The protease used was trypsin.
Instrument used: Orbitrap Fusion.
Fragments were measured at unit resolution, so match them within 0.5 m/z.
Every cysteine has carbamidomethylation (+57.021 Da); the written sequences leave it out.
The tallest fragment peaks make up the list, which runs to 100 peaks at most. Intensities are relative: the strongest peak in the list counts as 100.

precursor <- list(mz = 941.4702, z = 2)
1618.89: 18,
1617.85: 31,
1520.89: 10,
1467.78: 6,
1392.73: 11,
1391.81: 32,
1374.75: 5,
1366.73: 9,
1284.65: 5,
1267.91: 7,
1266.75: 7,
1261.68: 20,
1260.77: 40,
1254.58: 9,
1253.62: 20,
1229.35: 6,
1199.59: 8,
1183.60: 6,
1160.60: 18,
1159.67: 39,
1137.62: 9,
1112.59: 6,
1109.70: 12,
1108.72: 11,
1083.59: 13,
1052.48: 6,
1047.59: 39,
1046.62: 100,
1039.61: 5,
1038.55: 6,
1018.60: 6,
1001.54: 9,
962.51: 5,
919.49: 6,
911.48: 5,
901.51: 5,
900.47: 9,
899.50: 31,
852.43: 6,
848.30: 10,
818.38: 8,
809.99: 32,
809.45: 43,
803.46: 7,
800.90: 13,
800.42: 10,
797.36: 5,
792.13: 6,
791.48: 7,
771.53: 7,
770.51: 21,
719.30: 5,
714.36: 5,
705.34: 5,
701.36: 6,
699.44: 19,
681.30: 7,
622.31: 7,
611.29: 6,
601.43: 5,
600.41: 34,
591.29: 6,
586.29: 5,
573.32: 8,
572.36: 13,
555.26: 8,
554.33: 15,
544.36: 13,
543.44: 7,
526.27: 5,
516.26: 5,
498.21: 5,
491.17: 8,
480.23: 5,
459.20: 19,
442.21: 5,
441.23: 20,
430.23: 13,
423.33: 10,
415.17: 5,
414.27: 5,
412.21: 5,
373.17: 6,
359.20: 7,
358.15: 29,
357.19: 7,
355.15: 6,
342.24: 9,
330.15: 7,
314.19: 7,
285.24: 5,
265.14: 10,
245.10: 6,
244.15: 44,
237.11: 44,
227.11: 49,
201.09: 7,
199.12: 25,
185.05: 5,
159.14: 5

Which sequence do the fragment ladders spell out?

The neutral mass is 1880.926 Da for the 2+ precursor at m/z 941.4702.

We read the y series from the C-terminus, starting from water plus a proton (19.018):
y2 244.15: +225.13 = a gap consistent with K/Q + P
y3 373.17: +129.02 = E
y4 430.23: +57.06 = G
y5 543.44: +113.21 = L/I
y6 600.41: +56.97 = G
y7 699.44: +99.03 = V
y8 770.51: +71.07 = A
y9 899.50: +128.99 = E
y10 1046.62: +147.12 = F
y11 1159.67: +113.05 = L/I
y12 1260.77: +101.10 = T
y13 1391.81: +131.04 = M
y14 1520.89: +129.08 = E
y15 1617.85: +96.96 = P
What remains between the final y ion and the whole peptide (MH+)? 264.08 = a gap consistent with T + Y

Beginning at a proton (1.007), read the b ions from the N-terminus:
b2 265.14: +264.13 = a gap consistent with T + Y
b4 491.17: +226.03 = a gap consistent with E + P, or L/I + L/I
b5 622.31: +131.14 = M
b? 1112.59: +490.28 = a gap of unknown composition
b? 1183.60: +71.01 = A

So far the sequence reads (264.13 Da)PEMTLFEAVGLGE(225.13 Da), with masses in place of the unread parts. Mass does not tell L from I, so L stands for either.

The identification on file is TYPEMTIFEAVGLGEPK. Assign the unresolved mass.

Gap 264.13 -> TY (264.111)
Gap 225.13 -> PK (225.148)
Calculated mass 1880.923 Da; observed 1880.926 Da.

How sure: near certain, 99%
Ions assigned:
237.11  a2
244.15  y2
265.14  b2
355.15  y3-H2O
373.17  y3
412.21  y4-H2O
430.23  y4
491.17  b4
526.27  y5-NH3
543.44  y5
600.41  y6
601.43  y6 iso1
622.31  b5
699.44  y7
705.34  b6-H2O
770.51  y8
771.53  y8 iso1
800.42  y15-H2O^2
809.45  y15^2
818.38  b7-H2O
899.50  y9
900.47  y9 iso1
1046.62  y10
1047.59  y10 iso1
1112.59  b9
1159.67  y11
1160.60  y11 iso1
1183.60  b10
1260.77  y12
1261.68  y12 iso1
1374.75  y13-NH3
1391.81  y13
1392.73  y13 iso1
1520.89  y14
1617.85  y15
1618.89  y15 iso1